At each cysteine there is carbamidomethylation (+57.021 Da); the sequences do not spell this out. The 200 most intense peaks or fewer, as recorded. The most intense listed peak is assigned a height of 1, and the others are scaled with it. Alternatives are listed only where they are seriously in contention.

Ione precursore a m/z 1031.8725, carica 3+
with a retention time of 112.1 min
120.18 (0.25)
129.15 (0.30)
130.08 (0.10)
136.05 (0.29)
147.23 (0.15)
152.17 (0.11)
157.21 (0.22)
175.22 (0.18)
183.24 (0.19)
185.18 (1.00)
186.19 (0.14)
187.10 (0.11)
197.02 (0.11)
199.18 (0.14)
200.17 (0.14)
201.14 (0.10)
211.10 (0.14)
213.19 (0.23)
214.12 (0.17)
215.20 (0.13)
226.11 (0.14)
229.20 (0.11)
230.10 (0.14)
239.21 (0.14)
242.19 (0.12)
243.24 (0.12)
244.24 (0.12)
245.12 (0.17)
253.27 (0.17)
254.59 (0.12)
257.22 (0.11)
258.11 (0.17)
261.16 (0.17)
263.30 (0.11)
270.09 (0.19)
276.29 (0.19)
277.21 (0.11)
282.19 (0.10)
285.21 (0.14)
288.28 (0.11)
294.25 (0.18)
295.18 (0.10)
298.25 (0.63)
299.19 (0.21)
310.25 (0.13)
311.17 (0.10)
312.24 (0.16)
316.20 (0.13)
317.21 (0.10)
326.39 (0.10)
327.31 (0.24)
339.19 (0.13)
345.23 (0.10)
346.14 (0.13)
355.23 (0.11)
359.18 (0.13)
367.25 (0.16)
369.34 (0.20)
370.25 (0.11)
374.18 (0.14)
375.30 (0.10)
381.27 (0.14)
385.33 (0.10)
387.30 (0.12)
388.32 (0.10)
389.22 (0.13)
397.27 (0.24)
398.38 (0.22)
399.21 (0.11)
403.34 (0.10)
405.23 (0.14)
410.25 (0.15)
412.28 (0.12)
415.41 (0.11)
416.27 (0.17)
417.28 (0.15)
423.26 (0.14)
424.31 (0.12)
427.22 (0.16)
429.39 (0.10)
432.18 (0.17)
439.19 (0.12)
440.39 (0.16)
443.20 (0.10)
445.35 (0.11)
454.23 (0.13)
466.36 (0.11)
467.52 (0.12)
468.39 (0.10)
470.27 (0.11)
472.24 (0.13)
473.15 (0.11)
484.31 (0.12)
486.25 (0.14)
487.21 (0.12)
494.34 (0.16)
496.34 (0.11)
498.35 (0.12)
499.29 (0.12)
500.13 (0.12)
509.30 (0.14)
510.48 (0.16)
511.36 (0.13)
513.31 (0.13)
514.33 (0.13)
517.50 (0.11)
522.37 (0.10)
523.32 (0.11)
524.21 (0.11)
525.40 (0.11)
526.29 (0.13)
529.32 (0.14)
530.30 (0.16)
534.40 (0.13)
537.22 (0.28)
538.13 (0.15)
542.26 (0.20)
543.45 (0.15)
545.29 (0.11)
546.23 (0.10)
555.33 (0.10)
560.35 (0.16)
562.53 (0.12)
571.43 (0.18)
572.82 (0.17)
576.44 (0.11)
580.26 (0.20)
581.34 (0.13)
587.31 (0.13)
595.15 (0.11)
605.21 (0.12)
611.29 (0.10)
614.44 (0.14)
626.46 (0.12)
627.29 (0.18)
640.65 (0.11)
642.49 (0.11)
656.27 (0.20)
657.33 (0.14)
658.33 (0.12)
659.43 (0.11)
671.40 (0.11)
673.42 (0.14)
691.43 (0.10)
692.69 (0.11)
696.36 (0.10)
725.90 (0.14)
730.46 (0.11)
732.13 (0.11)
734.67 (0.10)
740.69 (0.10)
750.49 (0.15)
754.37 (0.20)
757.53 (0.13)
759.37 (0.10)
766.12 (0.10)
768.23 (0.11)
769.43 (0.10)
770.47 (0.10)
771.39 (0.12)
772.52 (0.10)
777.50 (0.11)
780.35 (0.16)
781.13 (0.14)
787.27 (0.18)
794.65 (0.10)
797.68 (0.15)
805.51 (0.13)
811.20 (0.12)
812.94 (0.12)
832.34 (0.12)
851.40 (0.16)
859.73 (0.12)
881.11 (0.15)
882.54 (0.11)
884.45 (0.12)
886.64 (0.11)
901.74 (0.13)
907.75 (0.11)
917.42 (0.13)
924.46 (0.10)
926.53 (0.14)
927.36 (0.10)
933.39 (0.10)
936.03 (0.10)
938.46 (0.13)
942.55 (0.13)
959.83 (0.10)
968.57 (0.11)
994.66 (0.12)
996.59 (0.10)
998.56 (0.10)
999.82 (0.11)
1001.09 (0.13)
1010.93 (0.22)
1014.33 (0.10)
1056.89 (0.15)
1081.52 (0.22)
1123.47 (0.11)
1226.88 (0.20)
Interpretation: IAIVNMGNLFQQVAQKTGVSNTLENEFK 99%
Mods: none
Precursor mass error: -0.3 ppm
Share of listed intensity explained: 12%
Bonds covered: 10 of 27
Order not fixed by the main ion series: I1-A2, N5-M6, G7-L9, F10-V19, S20-E24
Annotation:
147.23 → y1
294.25 → y2
423.26 → y3
537.22 → y4
1081.52 → y9
1226.88 → y22(2+)
185.18 → b2
298.25 → b3
397.27 → b4
926.53 → b9
120.18 → F immonium
927.36 → b9 M+1

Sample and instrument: Experimental condition: organism: Salmonella enterica serovar Typhimurium; material: cells; medium: M9CA medium with glucose. Protease for the digest: trypsin. Acquired on Orbitrap Fusion Lumos. Fragment tolerance: 0.5 m/z.